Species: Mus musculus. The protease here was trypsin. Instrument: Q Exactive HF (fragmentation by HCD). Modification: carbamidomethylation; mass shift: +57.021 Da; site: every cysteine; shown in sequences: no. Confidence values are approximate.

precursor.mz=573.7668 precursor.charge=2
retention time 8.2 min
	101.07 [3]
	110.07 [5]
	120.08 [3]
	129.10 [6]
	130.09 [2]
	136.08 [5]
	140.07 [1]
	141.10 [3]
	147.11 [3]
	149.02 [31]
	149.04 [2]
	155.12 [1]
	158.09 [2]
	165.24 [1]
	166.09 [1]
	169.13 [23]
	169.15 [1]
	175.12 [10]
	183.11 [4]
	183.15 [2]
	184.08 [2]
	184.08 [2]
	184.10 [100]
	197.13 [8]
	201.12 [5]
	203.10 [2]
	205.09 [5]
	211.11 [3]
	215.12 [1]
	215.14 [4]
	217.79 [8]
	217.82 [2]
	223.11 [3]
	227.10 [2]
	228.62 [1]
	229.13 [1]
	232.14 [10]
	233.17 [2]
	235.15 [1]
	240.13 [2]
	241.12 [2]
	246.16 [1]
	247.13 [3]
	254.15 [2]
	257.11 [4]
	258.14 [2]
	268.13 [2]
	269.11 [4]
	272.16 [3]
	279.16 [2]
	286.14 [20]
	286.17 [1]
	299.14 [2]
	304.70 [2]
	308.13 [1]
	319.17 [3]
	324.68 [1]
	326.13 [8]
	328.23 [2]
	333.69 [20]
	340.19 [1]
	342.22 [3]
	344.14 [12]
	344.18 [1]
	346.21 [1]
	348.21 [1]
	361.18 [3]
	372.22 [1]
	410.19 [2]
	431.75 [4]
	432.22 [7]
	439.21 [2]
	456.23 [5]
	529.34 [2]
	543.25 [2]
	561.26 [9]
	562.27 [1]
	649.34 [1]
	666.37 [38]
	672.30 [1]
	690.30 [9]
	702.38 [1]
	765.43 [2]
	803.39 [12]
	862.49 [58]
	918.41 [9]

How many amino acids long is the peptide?
It has 9 residues.

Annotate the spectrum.
175.12 y1, 232.14 y2, 361.18 y3, 432.22 y4, 561.26 y5, 690.30 y6, 803.39 y7, 918.41 y8, 344.14 b2, 158.09 y1-17, 543.25 y5-18, 326.13 b2-18, 439.21 b3-18, 201.12 a1

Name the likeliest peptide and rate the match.
K(+100.02)DLEEAEGR (99%)

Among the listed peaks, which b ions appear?
b2.